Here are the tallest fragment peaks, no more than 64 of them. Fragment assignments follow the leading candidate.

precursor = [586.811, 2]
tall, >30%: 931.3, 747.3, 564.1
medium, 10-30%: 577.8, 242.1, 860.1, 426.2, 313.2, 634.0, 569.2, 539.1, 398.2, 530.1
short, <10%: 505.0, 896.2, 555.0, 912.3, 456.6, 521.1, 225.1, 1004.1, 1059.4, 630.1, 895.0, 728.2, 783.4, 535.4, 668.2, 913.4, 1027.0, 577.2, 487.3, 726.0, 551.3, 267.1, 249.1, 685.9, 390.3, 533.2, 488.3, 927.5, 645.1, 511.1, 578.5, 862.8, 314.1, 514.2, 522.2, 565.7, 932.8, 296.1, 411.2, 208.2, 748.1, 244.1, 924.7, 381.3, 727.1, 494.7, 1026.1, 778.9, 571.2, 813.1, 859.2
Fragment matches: 225.1 is b2-NH3 | 242.1 is b2 | 296.1 is b3-NH3 | 313.2 is b3 | 398.2 is a4 | 426.2 is b4 | 505.0 is y4 | 530.1 is y9++ | 539.1 is b5 | 577.8 is parent-H2O++ | 634.0 is y5 | 668.2 is b6 | 747.3 is y6 | 748.1 is y6 M+1 | 783.4 is b7 | 860.1 is y7 | 912.3 is b8 | 931.3 is y8 | 1059.4 is y9
Interpretation: LQAIIEDENK (99%)
Mods: none
Elemental formula: C50H85N13O19
Explained intensity: 67%
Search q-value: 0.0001
Observed mass: 1171.607 Da

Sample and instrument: Proteins were cut into peptides with trypsin. Instrument: Orbitrap Fusion Lumos, CID. Fragment m/z values are accurate only to about 0.5.